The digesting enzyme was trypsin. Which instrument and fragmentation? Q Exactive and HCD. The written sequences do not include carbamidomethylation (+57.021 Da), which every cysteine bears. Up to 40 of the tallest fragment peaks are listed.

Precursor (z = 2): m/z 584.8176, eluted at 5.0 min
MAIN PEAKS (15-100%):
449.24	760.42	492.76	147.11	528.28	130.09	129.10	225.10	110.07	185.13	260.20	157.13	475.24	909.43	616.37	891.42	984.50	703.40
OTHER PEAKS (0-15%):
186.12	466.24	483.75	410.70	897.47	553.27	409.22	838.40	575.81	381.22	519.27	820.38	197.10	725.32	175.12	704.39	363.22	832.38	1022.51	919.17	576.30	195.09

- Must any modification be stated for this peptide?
  No, none to report.

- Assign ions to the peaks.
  [(147.11, "y1 +K"), (260.20, "y2 +L"), (616.37, "y6"), (703.40, "y7 +S"), (760.42, "y8 +G"), (897.47, "y9 +H"), (449.24, "y9++"), (984.50, "y10 +S"), (492.76, "y10++"), (528.28, "y11++ +A"), (185.13, "b2 +IA"), (409.22, "b4 +SH"), (466.24, "b5 +G"), (553.27, "b6 +S"), (838.40, "b9 +PST"), (909.43, "b10 +A"), (1022.51, "b11 +L"), (129.10, "y1-H2O"), (130.09, "y1-NH3"), (483.75, "y10-H2O++"), (519.27, "y11-H2O++"), (410.70, "b9-H2O++"), (891.42, "b10-H2O"), (157.13, "a2"), (381.22, "a4"), (575.81, "precursor-H2O++"), (576.30, "precursor-NH3++"), (195.09, "HG internal"), (197.10, "SH-CO internal"), (225.10, "SH internal"), (110.07, "H immonium")]

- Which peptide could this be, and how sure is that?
  IASHGSPSTALK
Assignment confidence: 99%

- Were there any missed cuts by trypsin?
  None present.

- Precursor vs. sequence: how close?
  Expected m/z 584.8197; deviation -3.5 ppm.

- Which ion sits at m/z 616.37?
  The m/z 616.37 peak is y6, meaning the last 6 residues (PSTALK), charge 1+.